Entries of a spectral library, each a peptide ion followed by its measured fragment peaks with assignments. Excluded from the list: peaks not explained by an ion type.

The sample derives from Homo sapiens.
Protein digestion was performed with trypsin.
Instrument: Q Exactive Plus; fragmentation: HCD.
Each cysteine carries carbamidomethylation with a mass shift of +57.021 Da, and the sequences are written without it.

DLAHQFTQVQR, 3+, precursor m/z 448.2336
<peaks>
(101.07;115) (Imm-Q);
(110.07;237) (Imm-H);
(120.08;272) (Imm-F);
(175.12;212) (y1);
(181.11;96) (internal AH-28);
(201.12;1000) (a2);
(209.10;406) (internal AH);
(228.13;46) (internal QV);
(229.12;93) (b2);
(266.12;81) (internal HQ);
(286.15;124) (y2-17);
(303.18;226) (y2);
(337.16;154) (internal AHQ);
(402.25;342) (y3);
(437.21;52) (b4);
(513.28;175) (y4-17);
(522.27;99) (y8^2);
(530.30;285) (y4);
(549.28;41) (y9-17^2);
(565.27;106) (b5);
(631.35;108) (y5);
(712.34;69) (b6);
(778.42;123) (y6);
(795.38;57) (b7-18);
(889.45;72) (y7-17);
(906.47;179) (y7)
</peaks>
Confidence: almost certain

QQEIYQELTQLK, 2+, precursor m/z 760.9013
<peaks>
(101.07;275) (a1);
(129.10;310) (y1-18);
(130.09;283) (y1-17);
(136.08;692) (Imm-Y);
(147.11;435) (y1);
(239.11;280) (b2-18);
(240.10;1000) (b2-17);
(257.12;201) (b2);
(260.20;253) (y2);
(368.16;323) (b3-18);
(369.14;943) (b3-17);
(421.17;189) (internal YQE);
(489.30;414) (y4);
(602.39;228) (y5);
(731.42;242) (y6);
(751.90;729) (precursor-18^2);
(859.49;352) (y7);
(901.40;193) (b7-18);
(1022.55;855) (y8);
(1264.66;208) (y10)
</peaks>
Confidence: almost certain

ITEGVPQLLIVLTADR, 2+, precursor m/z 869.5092
<peaks>
(175.12;76) (y1);
(187.07;37) (internal EG);
(187.14;40) (a2);
(197.13;67) (b2-18);
(215.14;84) (b2);
(226.12;101) (internal PQ);
(231.10;45) (internal TE);
(286.14;35) (internal EGV);
(288.12;122) (internal TEG);
(326.17;31) (b3-18);
(339.20;82) (internal PQL);
(383.19;27) (b4-18);
(387.19;135) (internal TEGV);
(401.20;97) (b4);
(452.29;55) (internal PQLL);
(462.23;30) (y4);
(472.28;99) (a5);
(482.26;54) (b5-18);
(500.27;45) (b5);
(565.37;34) (internal PQLLI);
(575.31;50) (y5);
(611.36;20) (y11-17^2);
(619.88;89) (y11^2);
(664.44;22) (internal PQLLIV);
(674.38;89) (y6);
(787.47;87) (y7);
(900.55;96) (y8);
(1013.63;82) (y9);
(1064.63;21) (b10);
(1141.70;25) (y10);
(1238.75;1000) (y11);
(1394.84;40) (y13);
(1523.87;24) (y14)
</peaks>
Confidence: almost certain

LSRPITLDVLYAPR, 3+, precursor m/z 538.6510
<peaks>
(136.08;396) (Imm-Y);
(173.13;329) (a2);
(175.12;474) (y1);
(201.12;359) (b2);
(255.15;224) (y2-17);
(272.17;228) (y2);
(343.21;322) (y3);
(506.27;1000) (y4);
(619.36;493) (y5);
(896.52;865) (b8);
(995.60;246) (b9)
</peaks>
Confidence: almost certain